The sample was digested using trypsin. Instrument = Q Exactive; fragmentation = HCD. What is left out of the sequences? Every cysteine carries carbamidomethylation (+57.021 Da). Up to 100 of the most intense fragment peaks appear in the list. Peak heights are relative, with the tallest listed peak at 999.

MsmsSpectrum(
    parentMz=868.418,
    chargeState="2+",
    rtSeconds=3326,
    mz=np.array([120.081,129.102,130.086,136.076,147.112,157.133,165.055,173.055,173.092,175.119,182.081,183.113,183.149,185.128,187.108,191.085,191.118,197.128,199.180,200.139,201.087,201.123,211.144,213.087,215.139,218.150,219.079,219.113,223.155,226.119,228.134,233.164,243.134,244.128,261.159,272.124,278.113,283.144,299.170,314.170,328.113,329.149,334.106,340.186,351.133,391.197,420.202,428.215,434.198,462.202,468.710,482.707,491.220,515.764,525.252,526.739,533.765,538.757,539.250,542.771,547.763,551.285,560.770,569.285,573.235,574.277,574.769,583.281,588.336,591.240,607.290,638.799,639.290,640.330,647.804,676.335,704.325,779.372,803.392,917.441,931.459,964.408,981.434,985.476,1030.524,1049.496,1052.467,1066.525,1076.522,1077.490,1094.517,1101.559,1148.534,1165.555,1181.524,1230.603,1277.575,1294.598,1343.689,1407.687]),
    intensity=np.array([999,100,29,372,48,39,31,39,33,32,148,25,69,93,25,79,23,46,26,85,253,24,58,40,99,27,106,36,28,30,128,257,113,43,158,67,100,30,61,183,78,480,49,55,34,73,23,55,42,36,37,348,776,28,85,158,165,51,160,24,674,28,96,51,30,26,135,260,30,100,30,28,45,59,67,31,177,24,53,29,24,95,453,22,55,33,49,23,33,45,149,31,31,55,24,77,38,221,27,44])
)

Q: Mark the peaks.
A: [(120.081, "Imm-F"), (491.220, "b8++"), (547.763, "b9++"), (329.149, "y2+"), (981.434, "b8+"), (136.076, "Imm-Y"), (482.707, "b8-NH3++"), (583.281, "b10++"), (233.164, "LF-CO internal"), (201.087, "AE internal"), (1294.598, "b11+"), (314.170, "LAE internal"), (704.325, "b6+"), (539.250, "b9-NH3++"), (261.159, "LF internal"), (1094.517, "b9+"), (182.081, "y1+"), (574.769, "b10-NH3++"), (228.134, "NL internal"), (243.134, "EL internal"), (219.079, "b2+"), (278.113, "YN internal"), (591.240, "b5+"), (215.139, "EL-CO internal"), (964.408, "b8-NH3+"), (185.128, "LA internal"), (200.139, "NL-CO internal"), (191.085, "a2+"), (1230.603, "b11-CH4SO+"), (391.197, "LYN internal"), (647.804, "b11++"), (299.170, "NLA internal"), (640.330, "b6-CH4SO+"), (1165.555, "b10+"), (428.215, "NLAE internal"), (1030.524, "b9-CH4SO+"), (803.392, "b7-CH4SO+"), (538.757, "b9-H2O++"), (334.106, "b3+"), (1077.490, "b9-NH3+"), (639.290, "b11-NH3++"), (1407.687, "b12+"), (244.128, "DK internal"), (434.198, "b7++"), (157.133, "LA-CO internal"), (1277.575, "b11-NH3+"), (462.202, "b4+"), (173.092, "AE-CO internal"), (1148.534, "b10-NH3+"), (1101.559, "b10-CH4SO+"), (676.335, "a6+"), (573.235, "b5-H2O+"), (917.441, "b8-CH4SO+"), (638.799, "b11-H2O++"), (1343.689, "b12-CH4SO+"), (574.277, "b10-H2O++"), (1066.525, "a9+")]

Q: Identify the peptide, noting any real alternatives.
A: M(ox)ADKELYNLAELFY - 0.99

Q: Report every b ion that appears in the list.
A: b2, b3, b4, b5, b6, b7, b8, b9, b10, b11 and b12.